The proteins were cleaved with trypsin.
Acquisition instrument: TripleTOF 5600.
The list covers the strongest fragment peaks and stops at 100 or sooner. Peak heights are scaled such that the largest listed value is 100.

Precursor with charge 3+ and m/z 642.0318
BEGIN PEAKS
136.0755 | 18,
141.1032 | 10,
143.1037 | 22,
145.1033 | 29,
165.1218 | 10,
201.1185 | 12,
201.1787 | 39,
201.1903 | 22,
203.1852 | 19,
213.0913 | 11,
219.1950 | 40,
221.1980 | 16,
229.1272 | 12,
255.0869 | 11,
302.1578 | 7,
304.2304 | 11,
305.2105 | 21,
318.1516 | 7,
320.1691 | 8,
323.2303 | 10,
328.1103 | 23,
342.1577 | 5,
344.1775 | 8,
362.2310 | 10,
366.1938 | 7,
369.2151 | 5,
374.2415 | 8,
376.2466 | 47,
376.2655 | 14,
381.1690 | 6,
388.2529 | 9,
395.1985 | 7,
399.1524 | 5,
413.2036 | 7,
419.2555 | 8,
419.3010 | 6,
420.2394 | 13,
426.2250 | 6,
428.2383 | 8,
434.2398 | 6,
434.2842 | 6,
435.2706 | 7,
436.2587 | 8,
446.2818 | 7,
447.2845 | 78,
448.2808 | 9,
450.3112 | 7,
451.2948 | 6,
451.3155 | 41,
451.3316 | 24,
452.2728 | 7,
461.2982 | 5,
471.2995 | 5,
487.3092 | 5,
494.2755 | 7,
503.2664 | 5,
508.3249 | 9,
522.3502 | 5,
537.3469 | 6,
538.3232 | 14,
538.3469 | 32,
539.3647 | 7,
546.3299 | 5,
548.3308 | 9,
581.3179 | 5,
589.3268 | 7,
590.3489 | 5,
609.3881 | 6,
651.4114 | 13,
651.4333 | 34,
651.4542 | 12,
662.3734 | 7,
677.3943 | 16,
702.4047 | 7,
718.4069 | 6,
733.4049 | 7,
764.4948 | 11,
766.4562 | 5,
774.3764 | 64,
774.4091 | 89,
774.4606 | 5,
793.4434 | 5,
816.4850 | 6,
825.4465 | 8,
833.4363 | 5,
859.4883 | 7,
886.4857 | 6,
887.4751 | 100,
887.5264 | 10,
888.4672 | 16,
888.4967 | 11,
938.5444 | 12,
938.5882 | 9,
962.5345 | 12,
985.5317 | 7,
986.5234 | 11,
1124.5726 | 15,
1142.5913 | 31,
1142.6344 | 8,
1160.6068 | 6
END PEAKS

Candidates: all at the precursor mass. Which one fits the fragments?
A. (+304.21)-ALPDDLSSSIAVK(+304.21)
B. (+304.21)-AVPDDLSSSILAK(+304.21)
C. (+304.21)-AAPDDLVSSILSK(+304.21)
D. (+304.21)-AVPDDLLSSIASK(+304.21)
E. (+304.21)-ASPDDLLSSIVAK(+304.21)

C, which is (+304.21)-AAPDDLVSSILSK(+304.21). For the b and y ions, the match counts are 3 for A, 3 for B, 8 for C, 4 for D and 3 for E.

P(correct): 0.99
Fragment matches:
cleaved tag	305.21
PDD internal	328.11
b1	376.25
APDD internal	399.15
y1-NH3	434.28
b2	447.28
y1	451.32
y2	538.35
y3	651.43
b6	887.48
y6	938.59
b9-H2O	1142.59
b9	1160.61